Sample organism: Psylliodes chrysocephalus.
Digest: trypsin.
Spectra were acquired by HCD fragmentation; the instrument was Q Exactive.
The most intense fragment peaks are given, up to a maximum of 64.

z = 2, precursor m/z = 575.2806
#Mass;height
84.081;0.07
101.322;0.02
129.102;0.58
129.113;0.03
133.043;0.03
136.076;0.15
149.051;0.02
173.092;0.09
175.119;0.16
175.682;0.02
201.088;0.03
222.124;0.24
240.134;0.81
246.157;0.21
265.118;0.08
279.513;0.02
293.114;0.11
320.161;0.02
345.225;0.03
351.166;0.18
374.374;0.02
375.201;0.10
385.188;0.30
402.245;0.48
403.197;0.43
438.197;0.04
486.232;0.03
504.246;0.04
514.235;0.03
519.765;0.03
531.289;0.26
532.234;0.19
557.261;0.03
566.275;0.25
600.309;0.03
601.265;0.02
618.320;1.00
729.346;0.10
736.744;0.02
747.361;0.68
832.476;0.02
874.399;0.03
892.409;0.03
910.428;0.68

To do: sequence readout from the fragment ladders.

Precursor: m/z 575.2806; charge: 2+; neutral mass: 1148.547 Da.

Reading from the C-terminal end, the y series starts at water plus a proton (19.018):
y1 175.119: +156.101 = R
y2 246.157: +71.038 = A
y3 345.225: +99.068 = V
y4 402.245: +57.020 = G
y5 531.289: +129.044 = E
y6 618.320: +87.031 = S
y7 747.361: +129.041 = E
y8 910.428: +163.067 = Y
Remaining mass between the last y ion and MH+: 239.13 = residues not identified by this step

b ions read from the N-terminal end; the starting point is a proton (1.007):
b? 240.134: +239.127 = residues not identified by this step
b? 403.197: +163.063 = Y

Putting the steps together: (239.127 Da)YESEGVAR. This is not a full sequence.

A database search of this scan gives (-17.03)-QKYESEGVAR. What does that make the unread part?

The gap of 239.127 is (-17.03)-QK, calculated 239.127.
Peptide mass: 1148.546 Da (calculated).

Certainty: very strong, 99%
Fragment assignments:
618.320 → y6
240.134 → b2
910.428 → y8
747.361 → y7
402.245 → y4
403.197 → b3
385.188 → b3-H2O
531.289 → y5
566.275 → parent-H2O++
222.124 → b2-H2O
246.157 → y2
175.119 → y1
136.076 → imm Y
293.114 → int(YE)
729.346 → y7-H2O
375.201 → a3
265.118 → int(YE-CO)
84.081 → imm K-NH3
345.225 → y3
129.113 → imm R
519.765 → y9++
600.309 → y6-H2O
892.409 → y8-H2O
514.235 → b4-H2O
601.265 → b5-H2O